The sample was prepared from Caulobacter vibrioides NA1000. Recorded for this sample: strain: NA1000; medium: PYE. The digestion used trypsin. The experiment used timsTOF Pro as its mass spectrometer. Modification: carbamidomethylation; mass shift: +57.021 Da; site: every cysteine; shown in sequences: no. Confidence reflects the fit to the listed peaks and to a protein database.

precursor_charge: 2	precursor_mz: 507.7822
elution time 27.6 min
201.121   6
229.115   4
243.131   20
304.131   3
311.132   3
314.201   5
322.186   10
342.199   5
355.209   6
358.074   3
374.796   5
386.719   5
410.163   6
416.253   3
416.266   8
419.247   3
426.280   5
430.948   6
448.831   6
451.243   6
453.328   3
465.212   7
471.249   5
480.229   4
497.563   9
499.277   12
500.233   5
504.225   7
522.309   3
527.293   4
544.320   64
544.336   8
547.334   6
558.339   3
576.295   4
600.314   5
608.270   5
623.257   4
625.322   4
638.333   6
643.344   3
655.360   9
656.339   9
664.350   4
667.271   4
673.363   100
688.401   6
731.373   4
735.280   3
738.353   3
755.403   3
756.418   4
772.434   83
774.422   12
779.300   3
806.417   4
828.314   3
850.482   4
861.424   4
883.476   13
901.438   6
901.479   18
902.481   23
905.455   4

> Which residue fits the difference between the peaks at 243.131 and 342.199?
Delta = 99.068; match: valine (V) (residue mass 99.068).

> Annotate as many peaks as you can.
b2+ 243.131, b3+ 342.199, y7++ 386.719, y4+ 416.266, y8++ 451.243, b4+ 471.249, precursor-NH3++ 499.277, y5-NH3+ 527.293, y5+ 544.320, y6-H2O+ 655.360, y6-NH3+ 656.339, y6+ 673.363, y7-NH3+ 755.403, y7+ 772.434, y8-H2O+ 883.476, y8+ 901.479

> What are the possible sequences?
1. LEVEQALGR (almost certain)

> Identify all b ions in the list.
b2, b3 and b4.